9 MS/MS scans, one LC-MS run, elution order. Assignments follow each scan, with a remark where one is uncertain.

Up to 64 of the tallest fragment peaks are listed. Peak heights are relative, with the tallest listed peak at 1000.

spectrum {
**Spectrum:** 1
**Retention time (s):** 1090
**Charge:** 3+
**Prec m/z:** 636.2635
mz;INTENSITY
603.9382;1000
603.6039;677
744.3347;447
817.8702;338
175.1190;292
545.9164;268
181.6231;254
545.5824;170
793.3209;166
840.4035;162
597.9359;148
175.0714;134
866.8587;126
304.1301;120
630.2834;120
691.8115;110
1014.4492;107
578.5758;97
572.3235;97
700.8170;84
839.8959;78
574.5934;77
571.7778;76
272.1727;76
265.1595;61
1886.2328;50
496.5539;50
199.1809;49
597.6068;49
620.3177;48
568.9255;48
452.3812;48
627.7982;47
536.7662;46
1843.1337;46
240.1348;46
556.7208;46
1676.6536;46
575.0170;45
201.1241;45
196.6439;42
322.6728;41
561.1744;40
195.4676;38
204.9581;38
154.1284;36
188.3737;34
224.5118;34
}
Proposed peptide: SSFSEEKGES[Phospho]DDEKPR - 95%
Modified residues: phosphorylation on S10
Peak identities:
parent-H3PO4^3+ 13C: 603.94
parent-H3PO4^3+: 603.60
y13-H3PO4^2+: 744.33
y14-H3PO4^2+: 817.87
y1: 175.12
y13^2+: 793.32
b2: 175.07
y14^2+: 866.86
b3-H2O: 304.13
y9-H3PO4: 1014.45
y12-H3PO4^2+: 700.82
y10-H3PO4^2+: 571.78
y2: 272.17
y4^2+: 265.16
y9^2+: 556.72
y5^2+: 322.67

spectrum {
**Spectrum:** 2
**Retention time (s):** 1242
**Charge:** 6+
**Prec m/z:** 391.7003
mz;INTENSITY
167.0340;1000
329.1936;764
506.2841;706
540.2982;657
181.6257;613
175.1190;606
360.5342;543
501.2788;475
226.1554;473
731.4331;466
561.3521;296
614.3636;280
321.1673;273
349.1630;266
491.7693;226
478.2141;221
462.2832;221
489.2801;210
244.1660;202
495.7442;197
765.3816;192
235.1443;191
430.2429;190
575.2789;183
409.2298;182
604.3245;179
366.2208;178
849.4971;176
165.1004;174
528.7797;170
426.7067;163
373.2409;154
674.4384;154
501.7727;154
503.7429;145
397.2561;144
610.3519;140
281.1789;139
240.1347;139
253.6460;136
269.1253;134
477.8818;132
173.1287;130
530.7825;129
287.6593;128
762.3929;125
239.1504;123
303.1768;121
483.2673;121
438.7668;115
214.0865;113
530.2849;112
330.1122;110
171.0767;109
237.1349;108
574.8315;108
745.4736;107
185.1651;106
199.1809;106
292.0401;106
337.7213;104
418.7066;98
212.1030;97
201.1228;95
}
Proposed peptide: MPGGPKPGGGP[Oxidation]GMGAPGGHPKPPHR with an M+1 precursor - 25% / MP[Oxidation]GGPKPGGGPGMGAPGGHPKPPHR with an M+1 precursor - 25% / MPGGPKP[Oxidation]GGGPGMGAPGGHPKPPHR with an M+1 precursor - 25% / MPGGPKPGGGPGM[Oxidation]GAPGGHPKPPHR with an M+1 precursor - 5% / other - 20%
Localization is not certain.
Peak identities (top candidate):
y4: 506.28
y10^2+: 540.30
y1: 175.12
y10^3+: 360.53
y6: 731.43
internal PGGH: 349.16
y9^2+: 491.77
y3: 409.23
y12^2+: 604.32
y6^2+: 366.22
b12^2+: 503.74
y4^2+: 253.65
internal PGGG: 269.13
b10^2+: 418.71
internal PGG: 212.10

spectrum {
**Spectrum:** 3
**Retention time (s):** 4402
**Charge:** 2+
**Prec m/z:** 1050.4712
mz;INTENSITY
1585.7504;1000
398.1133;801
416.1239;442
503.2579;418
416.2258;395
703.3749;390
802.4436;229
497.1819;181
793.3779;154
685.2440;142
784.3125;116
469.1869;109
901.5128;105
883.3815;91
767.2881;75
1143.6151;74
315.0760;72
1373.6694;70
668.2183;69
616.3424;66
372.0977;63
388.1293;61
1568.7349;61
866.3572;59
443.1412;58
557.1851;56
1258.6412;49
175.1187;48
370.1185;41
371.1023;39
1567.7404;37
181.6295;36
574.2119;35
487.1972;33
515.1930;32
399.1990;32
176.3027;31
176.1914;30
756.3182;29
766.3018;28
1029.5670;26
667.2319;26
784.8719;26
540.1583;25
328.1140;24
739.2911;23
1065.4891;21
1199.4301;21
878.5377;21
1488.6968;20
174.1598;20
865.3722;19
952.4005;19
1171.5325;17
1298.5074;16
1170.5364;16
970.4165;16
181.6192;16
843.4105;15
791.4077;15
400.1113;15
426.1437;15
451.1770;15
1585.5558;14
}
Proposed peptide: C[Pyro-carbamidomethyl]GNTVPDDDNQVVSLSPGSR - 70% / other - 30%
Peak identities:
y15: 1585.75
b4-H2O: 398.11
b4: 416.12
y5: 503.26
y4: 416.23
y7: 703.37
y8: 802.44
b5-H2O: 497.18
y15^2+: 793.38
internal PDDDNQ: 685.24
y9: 901.51
y11: 1143.62
b3: 315.08
y13: 1373.67
y6: 616.34
a4: 388.13
y15-NH3: 1568.73
internal PDDD: 443.14
internal PDDDN: 557.19
y12: 1258.64
y1: 175.12
y15-H2O: 1567.74
a5: 487.20
b5: 515.19
y4-NH3: 399.20
y10: 1029.57
y15-NH3^2+: 784.87
internal PDD: 328.11
b11: 1199.43
y14: 1488.70
b12: 1298.51

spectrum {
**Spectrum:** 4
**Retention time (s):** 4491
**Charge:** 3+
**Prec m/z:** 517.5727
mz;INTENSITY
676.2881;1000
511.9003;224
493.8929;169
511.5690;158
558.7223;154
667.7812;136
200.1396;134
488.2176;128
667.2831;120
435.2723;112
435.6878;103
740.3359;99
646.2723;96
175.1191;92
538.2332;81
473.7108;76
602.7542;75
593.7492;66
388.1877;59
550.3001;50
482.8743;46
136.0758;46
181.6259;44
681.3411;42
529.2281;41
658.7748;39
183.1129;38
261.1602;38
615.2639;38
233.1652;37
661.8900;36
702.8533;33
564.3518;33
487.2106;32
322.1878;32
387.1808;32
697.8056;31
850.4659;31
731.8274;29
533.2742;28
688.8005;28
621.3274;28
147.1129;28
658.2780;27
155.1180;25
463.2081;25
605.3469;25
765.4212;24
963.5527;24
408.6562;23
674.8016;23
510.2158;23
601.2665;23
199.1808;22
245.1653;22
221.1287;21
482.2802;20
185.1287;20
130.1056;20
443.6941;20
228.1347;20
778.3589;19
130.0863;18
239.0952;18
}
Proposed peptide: AKFEELNMDLFR + a calcium ion in place of two protons (+37.947 Da) (site open) - 90%
Peak identities:
y10^2+: 676.29
parent-NH3^3+: 511.90
y11^3+: 493.89
parent-H2O^3+: 511.57
b9^2+: 558.72
y10-NH3^2+: 667.78
b2: 200.14
y10-H2O^2+: 667.28
y3: 435.27
b7^2+: 435.69
y11^2+: 740.34
y1: 175.12
y8^2+: 538.23
y9^2+: 602.75
y9-H2O^2+: 593.75
y4: 550.30
y5: 681.34
y8-H2O^2+: 529.23
b2-NH3: 183.11
internal LF: 261.16
b10^2+: 615.26
internal LF-CO: 233.17
y2: 322.19
y11-NH3^2+: 731.83
y4-NH3: 533.27
b11^2+: 688.80
internal LN: 228.13
y6-NH3: 778.36

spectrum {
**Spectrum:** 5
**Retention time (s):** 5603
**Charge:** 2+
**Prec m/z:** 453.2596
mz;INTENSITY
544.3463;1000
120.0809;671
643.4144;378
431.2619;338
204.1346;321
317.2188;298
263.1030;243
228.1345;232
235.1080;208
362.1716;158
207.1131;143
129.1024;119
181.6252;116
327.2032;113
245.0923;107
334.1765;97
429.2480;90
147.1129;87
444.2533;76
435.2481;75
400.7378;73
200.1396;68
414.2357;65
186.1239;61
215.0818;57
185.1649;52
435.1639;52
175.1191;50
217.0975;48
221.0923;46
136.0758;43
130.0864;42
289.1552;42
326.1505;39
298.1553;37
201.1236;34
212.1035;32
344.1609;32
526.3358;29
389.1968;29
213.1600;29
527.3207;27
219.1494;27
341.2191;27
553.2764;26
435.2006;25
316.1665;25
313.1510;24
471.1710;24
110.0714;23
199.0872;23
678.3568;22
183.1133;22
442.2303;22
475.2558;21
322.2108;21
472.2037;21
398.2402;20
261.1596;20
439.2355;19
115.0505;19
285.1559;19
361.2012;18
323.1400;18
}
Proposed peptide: S[Formyl]FVLNLGK - 55% / [Formyl]-SFVLNLGK - 30%
Localization is not certain.
Peak identities (top candidate):
y5: 544.35
immonium F: 120.08
y6: 643.41
y4: 431.26
y2: 204.13
y3: 317.22
b2: 263.10
internal LN: 228.13
a2: 235.11
b3: 362.17
y1-H2O: 129.10
internal VLN: 327.20
b2-H2O: 245.09
a3: 334.18
y1: 147.11
parent-H2O^2+: 444.25
internal LN-CO: 200.14
y4-NH3: 414.24
y2-H2O: 186.12
internal VL-CO: 185.16
y1-NH3: 130.09
b3-H2O: 344.16
internal VL: 213.16
y5-NH3: 527.32
internal LNL: 341.22
b4: 475.26
y6^2+: 322.21
internal LNLG: 398.24
internal NLG: 285.16

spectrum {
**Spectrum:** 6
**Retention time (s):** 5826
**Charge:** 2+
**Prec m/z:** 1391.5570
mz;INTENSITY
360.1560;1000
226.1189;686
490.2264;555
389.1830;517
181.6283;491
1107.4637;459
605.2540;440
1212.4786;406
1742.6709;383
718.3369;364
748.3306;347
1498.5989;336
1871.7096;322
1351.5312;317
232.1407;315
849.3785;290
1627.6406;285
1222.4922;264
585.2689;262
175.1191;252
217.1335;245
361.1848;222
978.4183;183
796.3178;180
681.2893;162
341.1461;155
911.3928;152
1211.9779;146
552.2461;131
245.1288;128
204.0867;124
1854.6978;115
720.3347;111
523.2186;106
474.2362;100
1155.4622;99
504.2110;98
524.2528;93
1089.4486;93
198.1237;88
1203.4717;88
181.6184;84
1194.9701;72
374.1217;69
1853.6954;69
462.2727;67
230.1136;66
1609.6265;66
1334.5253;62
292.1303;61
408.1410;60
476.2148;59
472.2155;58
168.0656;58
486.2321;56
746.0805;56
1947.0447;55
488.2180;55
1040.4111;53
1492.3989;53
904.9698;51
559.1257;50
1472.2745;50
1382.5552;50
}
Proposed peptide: PFDPQYYEDEFEDEEMLDEEGR - 99%
Modified residues: none
Peak identities:
b3: 360.16
internal PQ: 226.12
y4: 490.23
internal PQY: 389.18
y9: 1107.46
y5: 605.25
y19^2+ 13C: 1212.48
y14: 1742.67
y6: 718.34
b6: 748.33
y12: 1498.60
y15: 1871.71
y11: 1351.53
y2: 232.14
y7: 849.38
y13: 1627.64
y10: 1222.49
b5: 585.27
y1: 175.12
a2: 217.13
y3: 361.18
y8: 978.42
internal PQYYED: 796.32
internal PQYYE: 681.29
internal DPQ: 341.15
b7: 911.39
y19^2+: 1211.98
internal PQYY: 552.25
b2: 245.13
y15-NH3: 1854.70
a6: 720.33
b9: 1155.46
internal DPQY: 504.21
y9-H2O: 1089.45
internal PQ-CO: 198.12
y19-NH3^2+: 1203.47
internal EDE: 374.12
y15-H2O: 1853.70
y13-H2O: 1609.63
internal QY: 292.13
internal YED: 408.14
y4-H2O: 472.22
internal FDPQ: 488.22
parent-H2O^2+: 1382.56

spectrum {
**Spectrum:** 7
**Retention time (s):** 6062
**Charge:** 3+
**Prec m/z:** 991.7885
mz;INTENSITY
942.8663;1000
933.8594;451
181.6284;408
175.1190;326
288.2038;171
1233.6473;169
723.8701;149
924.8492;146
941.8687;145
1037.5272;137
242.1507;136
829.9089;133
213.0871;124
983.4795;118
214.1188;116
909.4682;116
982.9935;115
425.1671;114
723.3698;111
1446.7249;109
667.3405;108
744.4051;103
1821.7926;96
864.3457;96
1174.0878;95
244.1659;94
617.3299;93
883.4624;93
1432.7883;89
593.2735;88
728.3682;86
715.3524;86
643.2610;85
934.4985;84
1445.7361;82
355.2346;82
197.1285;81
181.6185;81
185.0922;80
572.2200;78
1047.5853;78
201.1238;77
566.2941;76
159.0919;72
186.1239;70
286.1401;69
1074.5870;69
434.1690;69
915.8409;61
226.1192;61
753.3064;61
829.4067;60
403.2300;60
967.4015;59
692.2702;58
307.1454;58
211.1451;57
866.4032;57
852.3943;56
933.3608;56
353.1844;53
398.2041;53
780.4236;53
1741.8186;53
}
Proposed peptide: SYNSVFTASNDEPDPDPVQELTYDLR with an M+1 precursor - 90%
Modified residues: none
Peak identities:
y1: 175.12
y2: 288.20
y10: 1233.65
y12^2+ 13C: 723.87
y8: 1037.53
y14^2+ 13C: 829.91
y7: 909.47
internal PDPD: 425.17
y12^2+: 723.37
y5: 667.34
y10^2+: 617.33
y12: 1445.74
y4: 566.29
b4-H2O: 434.17
y14^2+: 829.41
y3: 403.23
b8-H2O: 852.39
y6: 780.42

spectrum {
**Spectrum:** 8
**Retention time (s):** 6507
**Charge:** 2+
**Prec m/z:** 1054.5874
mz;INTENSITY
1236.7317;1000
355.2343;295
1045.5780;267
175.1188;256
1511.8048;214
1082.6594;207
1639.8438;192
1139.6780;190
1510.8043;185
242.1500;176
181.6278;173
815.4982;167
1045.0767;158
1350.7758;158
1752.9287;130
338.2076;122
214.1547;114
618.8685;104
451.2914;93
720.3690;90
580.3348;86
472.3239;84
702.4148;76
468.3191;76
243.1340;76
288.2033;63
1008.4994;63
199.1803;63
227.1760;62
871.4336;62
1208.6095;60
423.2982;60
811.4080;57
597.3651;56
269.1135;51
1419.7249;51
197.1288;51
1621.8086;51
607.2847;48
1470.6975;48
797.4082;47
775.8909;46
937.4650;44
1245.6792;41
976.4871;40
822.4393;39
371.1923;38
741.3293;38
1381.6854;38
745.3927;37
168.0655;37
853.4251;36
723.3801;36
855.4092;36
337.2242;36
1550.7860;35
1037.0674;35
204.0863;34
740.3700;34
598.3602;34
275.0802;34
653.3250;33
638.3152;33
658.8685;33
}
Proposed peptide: QLLLEC[Carbamidomethyl]NPGPGILTEALLR with an M+1 precursor - 99%
Modified residues: carbamidomethylation on C6
Peak identities:
y12: 1236.73
b3: 355.23
parent-NH3^2+: 1045.58
y1: 175.12
y14 13C: 1511.80
y10: 1082.66
y15: 1639.84
y11: 1139.68
y14: 1510.80
b2: 242.15
y7: 815.50
parent-H2O^2+: 1045.08
y13: 1350.78
y16: 1752.93
b3-NH3: 338.21
a2: 214.15
y12^2+: 618.87
b4-NH3: 451.29
b5-NH3: 580.33
y4: 472.32
y6: 702.41
b4: 468.32
internal LE: 243.13
y2: 288.20
internal LL-CO: 199.18
internal LL: 227.18
b7: 871.43
b5: 597.37
b7-H2O: 853.43
b3-H2O: 337.22
b6-NH3: 740.37
internal C[Carbamidomethyl]N: 275.08

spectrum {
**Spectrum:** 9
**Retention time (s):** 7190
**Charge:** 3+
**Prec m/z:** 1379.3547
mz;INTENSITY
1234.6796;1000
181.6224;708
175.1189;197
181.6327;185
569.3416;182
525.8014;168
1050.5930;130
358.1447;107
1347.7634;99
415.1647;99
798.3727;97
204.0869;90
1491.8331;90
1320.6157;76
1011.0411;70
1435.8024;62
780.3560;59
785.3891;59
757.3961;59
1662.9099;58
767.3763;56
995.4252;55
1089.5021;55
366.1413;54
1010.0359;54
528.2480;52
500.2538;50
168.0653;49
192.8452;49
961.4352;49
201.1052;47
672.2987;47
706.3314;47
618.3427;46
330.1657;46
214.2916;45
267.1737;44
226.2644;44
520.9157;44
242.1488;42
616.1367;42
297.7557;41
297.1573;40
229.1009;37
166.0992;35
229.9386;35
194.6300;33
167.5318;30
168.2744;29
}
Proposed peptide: TEVTGYFPEGTWYNLQMVPMEGLGSLPSPPSSLPSPLR with an M+1 precursor - 60% / other - 40%
Peak identities:
y12: 1234.68
y1: 175.12
y5: 569.34
y10^2+: 525.80
y10: 1050.59
internal PME: 358.14
y13: 1347.76
internal PMEG: 415.16
b7: 798.37
b7-H2O: 780.36
y20^2+: 1010.04
internal PMEGL: 528.25
internal PM-CO: 201.11
b3: 330.17
internal LQ: 242.15
internal PM: 229.10

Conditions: Sample organism: Cricetulus griseus. Recorded for this sample: strain: CHO-K1GS (non-antibody producing); material: cell pellet; medium: CD FortiCHO with 4 mM L-glutamine; treatment: cycloheximide before harvest; dose: 100 µg/ml for 5 min; time: 96 h (exponential phase). enzyme=trypsin. The peptide ions were fragmented by HCD; the mass spectrometer was Orbitrap Eclipse.